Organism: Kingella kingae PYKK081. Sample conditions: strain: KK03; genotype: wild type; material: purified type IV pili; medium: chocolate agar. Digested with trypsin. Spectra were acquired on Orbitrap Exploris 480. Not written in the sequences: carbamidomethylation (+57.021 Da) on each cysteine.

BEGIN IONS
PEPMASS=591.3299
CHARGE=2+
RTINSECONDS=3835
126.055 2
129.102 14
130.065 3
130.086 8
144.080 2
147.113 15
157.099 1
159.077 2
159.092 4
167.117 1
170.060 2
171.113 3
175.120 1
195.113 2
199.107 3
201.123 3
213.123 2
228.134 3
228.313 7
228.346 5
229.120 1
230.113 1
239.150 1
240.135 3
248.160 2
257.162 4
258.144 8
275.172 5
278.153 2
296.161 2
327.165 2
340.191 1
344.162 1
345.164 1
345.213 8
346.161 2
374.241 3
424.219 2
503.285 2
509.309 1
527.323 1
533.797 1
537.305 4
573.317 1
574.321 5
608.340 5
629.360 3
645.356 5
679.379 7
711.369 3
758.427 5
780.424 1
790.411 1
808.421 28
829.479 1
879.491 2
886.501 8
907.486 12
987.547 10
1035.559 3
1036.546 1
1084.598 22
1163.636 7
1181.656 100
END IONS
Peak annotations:
147.113,y1 +K
275.172,y2 +Q
374.241,y3 +V
503.285,y4 +E
574.321,y5 +A
645.356,y6 +A
829.479,y8 +AL
886.501,y9 +G
987.547,y10 +T
1084.598,y11 +P
195.113,b2 +PP
296.161,b3 +T
424.219,b5 +GA
537.305,b6 +L
608.340,b7 +A
679.379,b8 +A
808.421,b9 +E
907.486,b10 +V
1035.559,b11 +Q
129.102,y1-H2O
130.086,y1-NH3
257.162,y2-H2O
258.144,y2-NH3
533.797,y11-H2O 2+
278.153,b3-H2O
790.411,b9-H2O
167.117,a2
509.309,a6
780.424,a9
879.491,a10
1181.656,precursor
159.077,TG internal
171.113,PT-CO internal
199.107,PT internal
201.123,EV-CO internal
228.134,VQ internal
229.120,EV internal
230.113,TGA internal
327.165,PTGA internal
Interpretation: PPTGALAAEVQK (confidence 0.99)
Calculated mass: 1180.6452 Da; Share of listed intensity explained: 81%; Cleavages seen: 11 of 11; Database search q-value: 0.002; Taxon: Kingella kingae; Observed mass: 1180.645 Da; Termini: one end was not made by the enzyme; Stretches of unproven order: none